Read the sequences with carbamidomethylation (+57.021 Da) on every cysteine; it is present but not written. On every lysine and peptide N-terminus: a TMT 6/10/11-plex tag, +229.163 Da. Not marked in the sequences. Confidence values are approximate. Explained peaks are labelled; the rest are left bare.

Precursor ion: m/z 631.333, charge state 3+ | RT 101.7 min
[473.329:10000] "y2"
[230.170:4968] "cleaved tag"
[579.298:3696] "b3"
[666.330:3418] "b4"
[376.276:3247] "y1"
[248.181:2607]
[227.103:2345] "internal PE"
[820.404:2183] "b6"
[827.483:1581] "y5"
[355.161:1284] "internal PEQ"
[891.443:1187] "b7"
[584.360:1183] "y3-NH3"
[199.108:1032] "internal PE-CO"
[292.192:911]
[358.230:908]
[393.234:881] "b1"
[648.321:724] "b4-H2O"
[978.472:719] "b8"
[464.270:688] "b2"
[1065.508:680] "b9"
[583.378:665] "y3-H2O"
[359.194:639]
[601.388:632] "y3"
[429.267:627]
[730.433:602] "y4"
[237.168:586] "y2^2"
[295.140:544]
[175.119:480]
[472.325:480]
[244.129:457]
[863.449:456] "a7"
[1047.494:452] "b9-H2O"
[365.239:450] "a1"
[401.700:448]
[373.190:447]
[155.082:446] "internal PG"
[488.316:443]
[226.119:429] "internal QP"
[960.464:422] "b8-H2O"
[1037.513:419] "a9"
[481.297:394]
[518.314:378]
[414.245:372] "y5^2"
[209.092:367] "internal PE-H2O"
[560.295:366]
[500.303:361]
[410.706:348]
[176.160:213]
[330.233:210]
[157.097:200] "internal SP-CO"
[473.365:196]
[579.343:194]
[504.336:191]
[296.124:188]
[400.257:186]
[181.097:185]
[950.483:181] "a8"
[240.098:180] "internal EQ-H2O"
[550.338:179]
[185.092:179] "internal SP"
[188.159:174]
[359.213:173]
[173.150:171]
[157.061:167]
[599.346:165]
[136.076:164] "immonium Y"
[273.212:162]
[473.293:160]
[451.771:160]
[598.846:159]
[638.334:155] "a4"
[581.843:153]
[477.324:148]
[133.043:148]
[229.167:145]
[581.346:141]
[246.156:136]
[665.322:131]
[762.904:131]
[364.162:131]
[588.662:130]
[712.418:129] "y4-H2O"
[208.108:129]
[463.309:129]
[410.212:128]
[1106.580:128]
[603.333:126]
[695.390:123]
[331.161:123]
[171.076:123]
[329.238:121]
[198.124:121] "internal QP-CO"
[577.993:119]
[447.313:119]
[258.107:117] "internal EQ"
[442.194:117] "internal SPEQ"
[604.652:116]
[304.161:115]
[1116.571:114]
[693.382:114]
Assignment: YADSPGASSPEQPK, probability 0.99
Mods: only the fixed ones; Theoretical neutral mass: 1890.9729 Da; Cleavages seen: 12 of 13; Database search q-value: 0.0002; Order taken from the database: P5-G6

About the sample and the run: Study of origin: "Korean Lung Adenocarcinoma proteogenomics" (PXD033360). Biological source: Homo sapiens. Experimental condition: material: lung tissue; clinical group: never-smoker lung adenocarcinoma without EGFR or ALK alteration; extract: tryptic peptides, high-pH reversed-phase fraction, global proteome; fraction: 1. Digestion: trypsin. Data were collected with HCD fragmentation on Q Exactive.